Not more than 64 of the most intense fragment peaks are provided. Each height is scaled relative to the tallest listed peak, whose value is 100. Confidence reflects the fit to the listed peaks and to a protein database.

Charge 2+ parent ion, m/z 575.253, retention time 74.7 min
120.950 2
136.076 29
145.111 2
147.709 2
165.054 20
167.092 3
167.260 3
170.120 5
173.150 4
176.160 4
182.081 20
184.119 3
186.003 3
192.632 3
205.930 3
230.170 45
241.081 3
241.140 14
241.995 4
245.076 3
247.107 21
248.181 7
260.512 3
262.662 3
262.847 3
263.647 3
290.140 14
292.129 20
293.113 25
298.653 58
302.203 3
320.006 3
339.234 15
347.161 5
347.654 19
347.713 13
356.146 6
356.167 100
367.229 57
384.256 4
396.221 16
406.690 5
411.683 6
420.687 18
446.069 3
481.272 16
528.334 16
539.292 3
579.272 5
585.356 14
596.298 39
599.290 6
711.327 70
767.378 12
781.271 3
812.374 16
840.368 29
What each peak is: 356.167 is b4^2, 711.327 is b4, 367.229 is b1, 230.170 is whole tag, 596.298 is b3, 136.076 is immonium Y, 840.368 is b5, 293.113 is y2-NH3, 292.129 is y2-H2O, 182.081 is y1, 347.654 is b4-NH3^2, 420.687 is b5^2, 812.374 is a5, 481.272 is b2, 339.234 is a1, 411.683 is b5-H2O^2, 347.161 is b4-H2O^2, 579.272 is b3-NH3, 245.076 is int. DE
Putative peptide: (tmt)-HNDDEQY (0.98)
Elemental formula: C45[13C]4H69N12[15N]O19
Calculated mass: 1148.4937 Da
Explained intensity: 64%
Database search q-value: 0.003
Specificity: one end was not made by the enzyme
Residues the ladder does not order: none

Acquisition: Origin (species): Homo sapiens. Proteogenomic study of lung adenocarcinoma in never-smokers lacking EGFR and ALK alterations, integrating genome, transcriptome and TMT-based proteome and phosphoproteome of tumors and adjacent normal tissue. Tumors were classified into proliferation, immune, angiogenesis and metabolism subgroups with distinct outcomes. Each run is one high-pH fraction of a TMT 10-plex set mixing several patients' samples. Conditions of this sample: material: lung tissue; clinical group: never-smoker lung adenocarcinoma without EGFR or ALK alteration; extract: tryptic peptides, high-pH reversed-phase fraction, global proteome; fraction: 15. Peptides were generated by digestion with trypsin. MS2 spectra: HCD, acquired on Q Exactive.